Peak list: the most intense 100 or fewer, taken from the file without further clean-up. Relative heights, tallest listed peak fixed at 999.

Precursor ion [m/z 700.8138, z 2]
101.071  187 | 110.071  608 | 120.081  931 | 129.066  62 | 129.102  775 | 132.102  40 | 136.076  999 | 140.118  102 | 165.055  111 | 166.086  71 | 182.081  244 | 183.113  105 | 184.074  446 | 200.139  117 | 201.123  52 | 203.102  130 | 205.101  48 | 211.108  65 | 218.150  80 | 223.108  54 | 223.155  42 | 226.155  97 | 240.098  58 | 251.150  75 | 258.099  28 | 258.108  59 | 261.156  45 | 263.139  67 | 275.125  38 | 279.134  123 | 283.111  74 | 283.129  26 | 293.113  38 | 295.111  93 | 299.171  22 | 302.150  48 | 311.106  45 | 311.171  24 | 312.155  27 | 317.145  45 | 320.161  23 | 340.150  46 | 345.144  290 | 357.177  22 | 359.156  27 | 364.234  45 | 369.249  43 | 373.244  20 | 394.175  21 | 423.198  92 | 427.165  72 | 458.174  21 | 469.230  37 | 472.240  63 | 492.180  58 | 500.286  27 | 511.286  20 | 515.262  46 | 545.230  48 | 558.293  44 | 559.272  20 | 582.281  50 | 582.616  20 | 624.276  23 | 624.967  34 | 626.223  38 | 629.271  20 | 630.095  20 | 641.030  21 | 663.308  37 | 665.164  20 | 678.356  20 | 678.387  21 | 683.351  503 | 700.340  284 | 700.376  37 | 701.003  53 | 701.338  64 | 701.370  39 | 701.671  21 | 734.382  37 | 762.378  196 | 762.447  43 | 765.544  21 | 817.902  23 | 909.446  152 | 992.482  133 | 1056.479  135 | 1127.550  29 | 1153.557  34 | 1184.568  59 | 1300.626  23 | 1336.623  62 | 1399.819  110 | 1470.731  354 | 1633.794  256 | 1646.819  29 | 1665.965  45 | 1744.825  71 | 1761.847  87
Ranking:
  KSFEGNVFM(+15.99)YY, very strong
Molecular formula: C66H89N13O19S; Explained intensity: 30%; Protein's organism: Homo sapiens; Observed mass: 1399.613 Da; Residues whose order the peaks leave open: K1-N6
Fragment annotation: 120.081 imm F, 136.076 imm Y, 182.081 y1, 345.144 y2, 458.174 int(FM(+15.99)Y), 492.180 y3, 663.308 b6, 734.382 a7, 762.378 b7, 909.446 b8, 992.482 b9-CH4SO, 1056.479 b9

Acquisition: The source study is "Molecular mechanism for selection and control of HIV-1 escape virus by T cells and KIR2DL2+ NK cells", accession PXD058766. The study covers Homo sapiens and Human immunodeficiency virus 1. Conditions of this sample: strain: CD4.221-C*12:02; material: B lymphoblastoid cells; treatment: HIV-1 NL4-3 PolV472A infection; genotype: virus Pol V472A mutant; time: 3 days post infection; extract: HLA class I peptides (W6/32 immunoprecipitation); fraction: even fraction pool. The peptides went into the measurement without being digested by a protease. The experiment used Q Exactive HF as its mass spectrometer.